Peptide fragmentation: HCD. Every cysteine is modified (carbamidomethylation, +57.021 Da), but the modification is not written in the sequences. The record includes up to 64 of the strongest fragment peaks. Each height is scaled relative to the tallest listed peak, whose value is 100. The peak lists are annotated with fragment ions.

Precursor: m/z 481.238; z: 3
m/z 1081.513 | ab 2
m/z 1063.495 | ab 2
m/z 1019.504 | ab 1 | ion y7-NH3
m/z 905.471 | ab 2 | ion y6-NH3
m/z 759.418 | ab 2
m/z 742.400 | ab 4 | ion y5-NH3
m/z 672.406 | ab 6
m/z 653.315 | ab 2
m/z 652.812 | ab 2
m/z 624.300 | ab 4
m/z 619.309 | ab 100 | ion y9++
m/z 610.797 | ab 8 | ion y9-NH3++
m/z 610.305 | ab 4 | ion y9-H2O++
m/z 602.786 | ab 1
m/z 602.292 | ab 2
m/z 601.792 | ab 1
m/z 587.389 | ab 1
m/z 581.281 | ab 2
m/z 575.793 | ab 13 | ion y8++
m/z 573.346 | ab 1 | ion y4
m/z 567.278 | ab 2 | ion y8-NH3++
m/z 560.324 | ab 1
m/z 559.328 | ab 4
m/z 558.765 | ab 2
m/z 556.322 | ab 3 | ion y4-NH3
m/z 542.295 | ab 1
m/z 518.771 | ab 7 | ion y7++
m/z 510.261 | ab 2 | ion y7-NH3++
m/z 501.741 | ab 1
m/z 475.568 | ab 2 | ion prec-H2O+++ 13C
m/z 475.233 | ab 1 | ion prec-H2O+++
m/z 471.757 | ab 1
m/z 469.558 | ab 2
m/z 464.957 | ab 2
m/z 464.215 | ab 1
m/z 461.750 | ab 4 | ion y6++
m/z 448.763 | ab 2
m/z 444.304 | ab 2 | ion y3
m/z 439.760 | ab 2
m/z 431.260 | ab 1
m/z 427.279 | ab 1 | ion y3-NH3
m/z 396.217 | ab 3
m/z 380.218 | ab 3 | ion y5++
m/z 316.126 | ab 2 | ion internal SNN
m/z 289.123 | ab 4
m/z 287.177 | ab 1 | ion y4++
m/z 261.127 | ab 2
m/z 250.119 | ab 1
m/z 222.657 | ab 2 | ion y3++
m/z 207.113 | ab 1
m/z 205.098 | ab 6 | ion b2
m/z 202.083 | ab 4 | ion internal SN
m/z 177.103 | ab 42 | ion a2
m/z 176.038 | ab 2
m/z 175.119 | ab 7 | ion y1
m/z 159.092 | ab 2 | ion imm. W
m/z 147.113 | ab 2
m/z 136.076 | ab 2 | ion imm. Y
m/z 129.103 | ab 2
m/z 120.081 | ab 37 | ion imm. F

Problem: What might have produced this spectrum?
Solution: GFSNNYWELRR
Confidence: secure
Other possibilities: none in contention

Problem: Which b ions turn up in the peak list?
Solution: b2.

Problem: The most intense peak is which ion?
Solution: Ion y9++ is the peak at m/z 619.309: the last 9 residues (SNNYWELRR), charge 2+.

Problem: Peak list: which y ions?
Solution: y1, y3, y4, y5, y6, y7, y8 and y9.

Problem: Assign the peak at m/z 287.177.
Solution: The peak at m/z 287.177 is y4++: the last 4 residues (ELRR), charge 2+.